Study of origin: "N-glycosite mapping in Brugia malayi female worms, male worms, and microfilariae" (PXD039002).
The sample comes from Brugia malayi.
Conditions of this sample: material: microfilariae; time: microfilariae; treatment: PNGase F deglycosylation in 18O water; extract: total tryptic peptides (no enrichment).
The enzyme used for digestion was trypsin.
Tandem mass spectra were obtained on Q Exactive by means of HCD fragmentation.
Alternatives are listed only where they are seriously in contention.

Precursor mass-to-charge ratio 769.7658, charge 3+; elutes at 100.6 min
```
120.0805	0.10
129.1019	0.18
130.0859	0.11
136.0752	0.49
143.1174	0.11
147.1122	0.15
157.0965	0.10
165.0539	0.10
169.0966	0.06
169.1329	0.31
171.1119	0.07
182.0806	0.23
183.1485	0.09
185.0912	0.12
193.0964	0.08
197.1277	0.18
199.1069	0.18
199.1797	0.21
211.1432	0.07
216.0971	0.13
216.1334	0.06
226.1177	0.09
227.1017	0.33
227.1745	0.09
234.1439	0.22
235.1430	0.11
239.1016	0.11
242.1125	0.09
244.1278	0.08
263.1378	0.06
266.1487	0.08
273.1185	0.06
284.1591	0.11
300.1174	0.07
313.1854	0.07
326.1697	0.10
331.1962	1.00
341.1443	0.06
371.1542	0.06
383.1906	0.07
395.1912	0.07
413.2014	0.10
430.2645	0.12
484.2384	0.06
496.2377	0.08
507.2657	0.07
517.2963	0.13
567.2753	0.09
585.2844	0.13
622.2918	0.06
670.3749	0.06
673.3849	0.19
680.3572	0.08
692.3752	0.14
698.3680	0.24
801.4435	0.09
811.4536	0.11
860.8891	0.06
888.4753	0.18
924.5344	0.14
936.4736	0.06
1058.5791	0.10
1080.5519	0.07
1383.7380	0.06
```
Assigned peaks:
- y1-18, 129.10
- y1-17, 130.09
- y1, 147.11
- y3-18(2+), 157.10
- a2, 199.18
- y2-18, 216.13
- internal-GVS-18, 226.12
- b2, 227.17
- y2, 234.14
- internal-GVS, 244.13
- internal-PVS-18, 266.15
- internal-SQG, 273.12
- internal-PVS, 284.16
- y3-18, 313.19
- internal-PEV, 326.17
- y3, 331.20
- internal-PEVG, 383.19
- internal-PVSE, 413.20
- y4, 430.26
- y5, 517.30
- internal-PVSETA, 585.28
- y7, 673.38
- y14(2+), 692.38
- y8, 801.44
- b8, 811.45
- y9, 888.48
- b9, 924.53
- y11, 1058.58
- y14, 1383.74
Putative peptide: LLPVSETALPEVGLSQGVSVPSK
P(correct): 99%
PTMs: none
Monoisotopic mass: 2306.2733 Da
Explained intensity: 50%
Taxon: Brugia malayi
Precursor neutral mass: 2306.276 Da
Order taken from the database: P3-A8, P10-V12, G13-L14, G17-V18